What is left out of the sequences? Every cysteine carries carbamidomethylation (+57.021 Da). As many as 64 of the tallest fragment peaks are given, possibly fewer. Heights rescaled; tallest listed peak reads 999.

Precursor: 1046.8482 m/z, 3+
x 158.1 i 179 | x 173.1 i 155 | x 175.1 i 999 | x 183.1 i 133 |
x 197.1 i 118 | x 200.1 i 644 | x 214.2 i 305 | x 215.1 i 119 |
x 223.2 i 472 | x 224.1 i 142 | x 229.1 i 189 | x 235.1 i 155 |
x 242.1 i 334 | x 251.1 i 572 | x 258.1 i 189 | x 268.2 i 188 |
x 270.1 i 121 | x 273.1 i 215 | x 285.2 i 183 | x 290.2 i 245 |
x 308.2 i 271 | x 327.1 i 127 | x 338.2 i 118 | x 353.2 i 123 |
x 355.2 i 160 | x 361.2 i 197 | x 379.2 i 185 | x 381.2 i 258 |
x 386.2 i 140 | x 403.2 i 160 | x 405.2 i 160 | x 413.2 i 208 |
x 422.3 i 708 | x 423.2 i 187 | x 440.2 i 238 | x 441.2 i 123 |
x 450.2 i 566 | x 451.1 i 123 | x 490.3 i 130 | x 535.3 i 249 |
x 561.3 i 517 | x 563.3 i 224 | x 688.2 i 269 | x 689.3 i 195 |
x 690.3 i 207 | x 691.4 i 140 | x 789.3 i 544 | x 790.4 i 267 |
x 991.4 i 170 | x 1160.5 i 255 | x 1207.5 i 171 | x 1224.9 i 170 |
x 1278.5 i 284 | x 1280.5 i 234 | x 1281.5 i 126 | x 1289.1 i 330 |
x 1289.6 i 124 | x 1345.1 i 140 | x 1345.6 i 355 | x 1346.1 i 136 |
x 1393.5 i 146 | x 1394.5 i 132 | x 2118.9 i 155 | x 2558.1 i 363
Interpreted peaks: 175.1 y1; 290.2 y2; 403.2 y3; 490.3 y4; 561.3 y5; 690.3 y6; 789.3 y7; 991.4 y9; 1207.5 y11; 1278.5 y12; 1393.5 y13; 2118.9 y20; 1160.5 y22²⁺; 1289.1 y24²⁺; 1345.6 y25²⁺; 200.1 b3; 450.2 b5; 563.3 b6; 1289.6 b25²⁺; 158.1 y1-NH3; 273.1 y2-NH3; 386.2 y3-NH3; 183.1 b3-NH3; 285.2 a4; 422.3 a5; 535.3 a6; 1224.9 b24²⁺ or y23²⁺; 451.1 b5 isotope; 790.4 y7 isotope; 1394.5 y13 isotope
Sequences that fit:
1) AAGLHLQESIAEQGALRDASESDVEASLDR (confidence 0.99)
Modifications: none
Theoretical neutral mass: 3137.5225 Da
Protein match: Succinate dehydrogenase flavoprotein subunit (sdhA, P0AC43)
Position in protein: 414-443
Measured neutral mass: 3137.523 Da
Order not shown by the fragments: A1-G3, L4-H5, Q7-E8, S9-I10, A11-R17, S20-E21, S22-D23

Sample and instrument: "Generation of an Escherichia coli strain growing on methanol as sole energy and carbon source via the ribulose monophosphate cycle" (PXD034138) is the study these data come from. This one is from Escherichia coli. Cleaved with trypsin. MS/MS acquired on Orbitrap Fusion Lumos. Expect fragment mass errors of up to 0.5 m/z.